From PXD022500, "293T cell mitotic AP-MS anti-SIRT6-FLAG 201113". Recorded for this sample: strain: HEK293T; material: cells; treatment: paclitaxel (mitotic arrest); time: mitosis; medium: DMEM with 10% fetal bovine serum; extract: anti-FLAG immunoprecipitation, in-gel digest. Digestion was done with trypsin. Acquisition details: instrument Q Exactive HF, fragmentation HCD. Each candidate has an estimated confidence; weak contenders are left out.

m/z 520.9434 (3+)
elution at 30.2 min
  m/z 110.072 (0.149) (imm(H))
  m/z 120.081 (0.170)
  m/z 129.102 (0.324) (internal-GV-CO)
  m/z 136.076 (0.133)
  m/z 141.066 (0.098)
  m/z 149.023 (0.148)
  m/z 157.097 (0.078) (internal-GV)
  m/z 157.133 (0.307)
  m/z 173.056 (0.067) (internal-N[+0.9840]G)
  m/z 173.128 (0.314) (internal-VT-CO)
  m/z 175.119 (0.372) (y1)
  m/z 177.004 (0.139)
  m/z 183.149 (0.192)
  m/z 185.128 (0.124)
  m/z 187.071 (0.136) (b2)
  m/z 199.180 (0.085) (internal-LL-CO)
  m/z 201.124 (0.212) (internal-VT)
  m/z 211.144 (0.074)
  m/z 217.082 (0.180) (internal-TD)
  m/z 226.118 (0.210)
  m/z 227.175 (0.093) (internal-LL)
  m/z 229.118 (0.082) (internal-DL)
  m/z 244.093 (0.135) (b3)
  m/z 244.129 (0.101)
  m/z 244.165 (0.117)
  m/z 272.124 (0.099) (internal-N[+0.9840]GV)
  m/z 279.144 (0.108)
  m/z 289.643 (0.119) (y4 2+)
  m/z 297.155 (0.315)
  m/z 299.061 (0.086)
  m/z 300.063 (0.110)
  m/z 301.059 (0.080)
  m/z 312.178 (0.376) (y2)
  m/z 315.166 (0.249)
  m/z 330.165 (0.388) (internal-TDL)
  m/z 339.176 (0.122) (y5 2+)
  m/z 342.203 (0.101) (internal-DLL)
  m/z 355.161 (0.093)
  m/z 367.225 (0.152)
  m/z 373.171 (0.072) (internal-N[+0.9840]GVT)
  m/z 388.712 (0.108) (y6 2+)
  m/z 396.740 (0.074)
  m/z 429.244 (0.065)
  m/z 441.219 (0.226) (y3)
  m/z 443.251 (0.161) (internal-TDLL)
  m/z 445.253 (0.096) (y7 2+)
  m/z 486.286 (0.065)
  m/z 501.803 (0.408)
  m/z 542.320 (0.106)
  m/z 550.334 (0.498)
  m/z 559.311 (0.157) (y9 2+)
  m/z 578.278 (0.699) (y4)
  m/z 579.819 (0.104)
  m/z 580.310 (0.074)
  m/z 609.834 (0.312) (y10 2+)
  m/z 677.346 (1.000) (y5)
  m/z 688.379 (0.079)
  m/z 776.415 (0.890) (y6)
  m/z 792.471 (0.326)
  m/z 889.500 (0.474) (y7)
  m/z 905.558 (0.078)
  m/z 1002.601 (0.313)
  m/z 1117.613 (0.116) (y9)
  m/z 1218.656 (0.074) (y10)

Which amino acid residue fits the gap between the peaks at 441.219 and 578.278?
A difference of 137.059 is observed; it matches histidine (H), residue mass 137.059.

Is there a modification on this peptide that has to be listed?
Yes, the peptide bears deamidation on N2.

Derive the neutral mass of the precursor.
Result 1559.808 Da; calc: (m/z − 1.00728) × 3.

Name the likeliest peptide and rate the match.
- AN[+0.9840]GVTDLLVVHEHR (0.98)